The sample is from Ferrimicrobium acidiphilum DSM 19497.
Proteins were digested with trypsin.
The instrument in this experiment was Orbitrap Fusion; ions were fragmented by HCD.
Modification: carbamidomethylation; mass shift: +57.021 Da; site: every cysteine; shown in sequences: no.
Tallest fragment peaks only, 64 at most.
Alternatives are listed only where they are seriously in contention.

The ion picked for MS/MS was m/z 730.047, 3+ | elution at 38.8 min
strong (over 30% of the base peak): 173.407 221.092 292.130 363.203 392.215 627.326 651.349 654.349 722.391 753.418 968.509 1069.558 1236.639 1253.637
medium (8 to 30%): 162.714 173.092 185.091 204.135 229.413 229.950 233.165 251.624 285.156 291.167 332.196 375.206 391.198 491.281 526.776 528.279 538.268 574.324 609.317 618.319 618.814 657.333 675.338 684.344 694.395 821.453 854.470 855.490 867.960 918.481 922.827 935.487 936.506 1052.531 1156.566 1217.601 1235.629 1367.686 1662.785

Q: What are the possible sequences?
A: YGAVFIAVNPSTNTVYVTSGK - 99%

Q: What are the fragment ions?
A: int(PS) = 185.091 | y2 = 204.135 | b2 = 221.092 | int(AVN) = 285.156 | y3 = 291.167 | b3 = 292.130 | int(FIA) = 332.196 | a4 = 363.203 | int(GAVF) = 375.206 | b4 = 391.198 | y4 = 392.215 | y5 = 491.281 | y10-NH3++ = 526.776 | b5 = 538.268 | y12-H2O++ = 618.319 | y12-NH3++ = 618.814 | y12++ = 627.326 | b6 = 651.349 | y6 = 654.349 | y13-H2O++ = 675.338 | y13++ = 684.344 | a7 = 694.395 | b7 = 722.391 | y7 = 753.418 | b8 = 821.453 | y8 = 854.470 | b9-NH3 = 918.481 | b9 = 935.487 | y9 = 968.509 | y10-NH3 = 1052.531 | y10 = 1069.558 | y12-H2O = 1235.629 | y12-H2O isotope = 1236.639 | y12 = 1253.637 | y13 = 1367.686

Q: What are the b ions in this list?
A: b2, b3, b4, b5, b6, b7, b8 and b9.

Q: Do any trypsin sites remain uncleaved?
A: None.